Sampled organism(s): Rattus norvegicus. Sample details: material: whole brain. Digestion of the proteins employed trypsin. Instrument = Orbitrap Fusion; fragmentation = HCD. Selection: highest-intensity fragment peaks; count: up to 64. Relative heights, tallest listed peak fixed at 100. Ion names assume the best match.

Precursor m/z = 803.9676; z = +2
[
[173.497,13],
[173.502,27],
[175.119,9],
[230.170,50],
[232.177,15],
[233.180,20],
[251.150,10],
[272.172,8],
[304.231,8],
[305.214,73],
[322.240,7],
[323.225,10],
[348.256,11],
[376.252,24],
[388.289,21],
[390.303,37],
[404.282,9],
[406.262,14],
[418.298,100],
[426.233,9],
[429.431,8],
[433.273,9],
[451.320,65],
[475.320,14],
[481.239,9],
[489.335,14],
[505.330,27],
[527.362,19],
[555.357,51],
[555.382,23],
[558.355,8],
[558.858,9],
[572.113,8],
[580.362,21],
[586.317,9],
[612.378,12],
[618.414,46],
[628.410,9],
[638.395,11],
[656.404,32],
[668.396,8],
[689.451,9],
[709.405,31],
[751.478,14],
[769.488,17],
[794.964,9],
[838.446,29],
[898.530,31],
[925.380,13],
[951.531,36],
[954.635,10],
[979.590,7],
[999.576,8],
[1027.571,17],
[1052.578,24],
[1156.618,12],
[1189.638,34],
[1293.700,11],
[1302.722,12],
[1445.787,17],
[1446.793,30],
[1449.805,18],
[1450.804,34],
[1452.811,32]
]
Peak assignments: [(451.32, "y1 +K(tmtpro)"), (580.36, "y2 +E"), (709.41, "y3 +E"), (838.45, "y4 +E"), (951.53, "y5 +L"), (1052.58, "y6 +T"), (1189.64, "y7 +H"), (418.30, "b1 +(tmtpro)-L"), (555.36, "b2 +H"), (656.40, "b3 +T"), (769.49, "b4 +L"), (898.53, "b5 +E"), (1027.57, "b6 +E"), (1156.62, "b7 +E"), (586.32, "y7-H2O²⁺"), (638.40, "b3-H2O"), (751.48, "b4-H2O"), (390.30, "a1"), (527.36, "a2"), (628.41, "a3"), (999.58, "a6"), (794.96, "p-H2O²⁺"), (481.24, "internal HTLE"), (305.21, "whole tag")]
Candidate: (tmtpro)-LHTLEEEK(tmtpro)
Assignment confidence: 0.99
Close rivals: n/a
Error: -1.0 ppm | Bond coverage: 7 of 7